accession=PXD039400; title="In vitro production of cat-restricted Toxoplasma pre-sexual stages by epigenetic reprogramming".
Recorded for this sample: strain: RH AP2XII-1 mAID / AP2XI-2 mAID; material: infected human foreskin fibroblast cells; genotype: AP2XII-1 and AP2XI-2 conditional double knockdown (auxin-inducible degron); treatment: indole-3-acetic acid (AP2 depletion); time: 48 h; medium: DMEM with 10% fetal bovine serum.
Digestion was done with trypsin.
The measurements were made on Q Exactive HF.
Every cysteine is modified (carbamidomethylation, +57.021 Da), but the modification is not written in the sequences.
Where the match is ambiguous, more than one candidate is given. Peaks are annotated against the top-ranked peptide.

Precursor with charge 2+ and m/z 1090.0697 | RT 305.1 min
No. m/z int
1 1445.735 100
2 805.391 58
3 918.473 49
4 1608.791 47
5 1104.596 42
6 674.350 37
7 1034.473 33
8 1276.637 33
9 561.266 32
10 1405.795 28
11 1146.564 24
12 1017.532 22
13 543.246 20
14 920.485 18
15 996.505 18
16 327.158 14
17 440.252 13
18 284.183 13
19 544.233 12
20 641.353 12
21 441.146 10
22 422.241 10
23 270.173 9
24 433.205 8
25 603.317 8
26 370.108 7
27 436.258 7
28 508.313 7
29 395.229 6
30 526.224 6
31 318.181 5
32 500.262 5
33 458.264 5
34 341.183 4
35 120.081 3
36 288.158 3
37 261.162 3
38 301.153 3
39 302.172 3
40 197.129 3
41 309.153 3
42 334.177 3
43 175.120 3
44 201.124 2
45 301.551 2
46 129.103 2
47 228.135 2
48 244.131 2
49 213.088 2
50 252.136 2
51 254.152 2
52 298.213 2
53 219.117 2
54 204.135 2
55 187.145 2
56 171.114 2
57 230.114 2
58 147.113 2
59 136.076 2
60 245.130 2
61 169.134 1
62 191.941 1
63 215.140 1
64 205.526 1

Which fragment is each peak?
147.113  y_1 +K
204.135  y_2 +G
318.181  y_3 +N
433.205  y_4 +D
561.266  y_5 +Q
674.350  y_6 +I
805.391  y_7 +M
918.473  y_8 +L
1017.532  y_9 +V
1445.735  y_13
1608.791  y_14 +Y
171.114  b_2 +LG
458.264  b_5 +VST
129.103  y_1-H2O
301.153  y_3-NH3
543.246  y_5-H2O
544.233  y_5-NH3
996.505  y_18-NH3++
440.252  b_5-H2O
187.145  int(TI-CO)
197.129  int(TI-H2O)
215.140  int(TI)
244.131  int(GVS)
288.158  int(VST)
302.172  int(STI)
334.177  int(IYG)
136.076  imm(Y)

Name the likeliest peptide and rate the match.
LGVSTIYGIEEVLMIQDNGK (very high, 99%)

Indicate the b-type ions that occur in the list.
b2 and b5.